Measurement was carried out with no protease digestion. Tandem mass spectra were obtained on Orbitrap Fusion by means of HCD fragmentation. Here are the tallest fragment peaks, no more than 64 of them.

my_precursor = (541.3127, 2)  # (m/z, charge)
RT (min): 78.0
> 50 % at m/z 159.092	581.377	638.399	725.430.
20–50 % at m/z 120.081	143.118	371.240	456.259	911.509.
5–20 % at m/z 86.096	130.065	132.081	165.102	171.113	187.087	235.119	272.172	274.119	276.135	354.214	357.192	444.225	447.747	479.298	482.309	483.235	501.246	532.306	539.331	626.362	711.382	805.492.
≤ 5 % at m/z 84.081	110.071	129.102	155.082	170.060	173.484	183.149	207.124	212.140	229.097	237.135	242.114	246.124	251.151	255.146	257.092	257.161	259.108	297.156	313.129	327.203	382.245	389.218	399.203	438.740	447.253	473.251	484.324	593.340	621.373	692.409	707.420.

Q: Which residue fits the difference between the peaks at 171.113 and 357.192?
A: Here the gap is 186.079, a match for tryptophan (W) with its residue mass of 186.079.

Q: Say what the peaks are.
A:
  86.096 Imm-L/I
  143.118 a2
  155.082 internal-GP
  159.092 Imm-W
  171.113 b2
  242.114 internal-SGP
  246.124 internal-WS-CO
  257.161 y2-NH3
  274.119 internal-WS
  354.214 y3-NH3
  357.192 b3
  371.240 y3
  444.225 b4
  447.253 y8-H2O(2+)
  447.747 y8-NH3(2+)
  456.259 y8(2+)
  473.251 a5
  483.235 b5-H2O
  484.324 y4
  501.246 b5
  532.306 precursor-H2O(2+)
  581.377 y5
  621.373 y6-NH3
  638.399 y6
  707.420 y7-H2O
  711.382 b7
  725.430 y7
  911.509 y8

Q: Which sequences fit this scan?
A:
#1 GLWSGPLPRV (confidence 99%)
Probably co-isolated: FQIVNPHLL (2+), giving b2 276.135, y3 382.245, b3 389.218, y4 479.298, y5 593.340, y6 692.409, y7 805.492